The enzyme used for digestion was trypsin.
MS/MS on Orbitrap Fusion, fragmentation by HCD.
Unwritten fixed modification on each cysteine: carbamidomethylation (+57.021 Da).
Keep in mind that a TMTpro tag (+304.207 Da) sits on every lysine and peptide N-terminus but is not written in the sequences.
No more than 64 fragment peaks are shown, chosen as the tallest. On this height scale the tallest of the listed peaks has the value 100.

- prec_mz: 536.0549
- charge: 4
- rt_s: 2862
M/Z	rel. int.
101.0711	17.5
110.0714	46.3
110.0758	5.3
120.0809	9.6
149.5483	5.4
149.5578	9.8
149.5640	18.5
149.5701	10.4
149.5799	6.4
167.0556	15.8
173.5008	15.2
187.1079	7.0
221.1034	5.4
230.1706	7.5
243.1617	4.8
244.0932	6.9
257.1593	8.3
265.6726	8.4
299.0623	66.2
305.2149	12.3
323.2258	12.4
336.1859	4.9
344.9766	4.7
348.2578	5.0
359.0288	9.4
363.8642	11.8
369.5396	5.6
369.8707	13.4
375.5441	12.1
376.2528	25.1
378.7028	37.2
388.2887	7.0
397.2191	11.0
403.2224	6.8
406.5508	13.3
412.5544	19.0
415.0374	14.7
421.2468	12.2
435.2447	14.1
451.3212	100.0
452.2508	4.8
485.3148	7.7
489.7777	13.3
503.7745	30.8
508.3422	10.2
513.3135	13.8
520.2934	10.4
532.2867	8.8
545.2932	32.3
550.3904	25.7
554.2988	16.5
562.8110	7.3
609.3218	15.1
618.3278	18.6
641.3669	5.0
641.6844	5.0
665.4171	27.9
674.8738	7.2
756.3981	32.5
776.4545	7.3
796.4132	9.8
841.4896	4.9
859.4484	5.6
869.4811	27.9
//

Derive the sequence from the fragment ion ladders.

The 4+ precursor at m/z 536.0549 corresponds to a neutral mass of 2140.190 Da.

y ions in order from the C-terminus, measured from water plus a proton (19.018):
y1 451.3212: +432.3034 = K(+304.21)
y2 550.3904: +99.0692 = V
y3 665.4171: +115.0267 = D
Mass difference, last y ion to MH+: 1475.78 = a gap, left open

b series, read from the N-terminus, starting from a proton (1.007):
b1 376.2528: +375.2455 = A with the terminal +304.21
b2 513.3135: +137.0607 = H
b3 641.3669: +128.0534 = Q
b4 756.3981: +115.0312 = D
b5 869.4811: +113.0830 = L/I

From b 869.4811, y 665.4171 and the neutral mass: 607.31 = a gap, left open

So far the sequence reads AHQDL<gap 607.31>DVK, with masses in place of the unread parts. Each L may be isoleucine.

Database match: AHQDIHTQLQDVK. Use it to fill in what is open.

Gap 607.31 -> HTQLQ (607.308)
Peptide mass: 2140.189 Da (calculated).

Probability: 0.99
Interpreted peaks: 101.0711 = imm(Q) | 110.0714 = imm(H) | 244.0932 = internal QD | 257.1593 = b2^2 | 305.2149 = intact tag | 336.1859 = b6^3 | 348.2578 = a1 | 369.8707 = b7^3 | 376.2528 = b1 | 378.7028 = b4^2 | 412.5544 = b8^3 | 435.2447 = b5^2 | 451.3212 = y1 | 485.3148 = a2 | 503.7745 = b6^2 | 513.3135 = b2 | 545.2932 = b7-18^2 | 550.3904 = y2 | 554.2988 = b7^2 | 609.3218 = b8-18^2 | 618.3278 = b8^2 | 641.3669 = b3 | 665.4171 = y3 | 674.8738 = b9^2 | 756.3981 = b4 | 776.4545 = y4-17 | 796.4132 = b11^2 | 841.4896 = a5 | 869.4811 = b5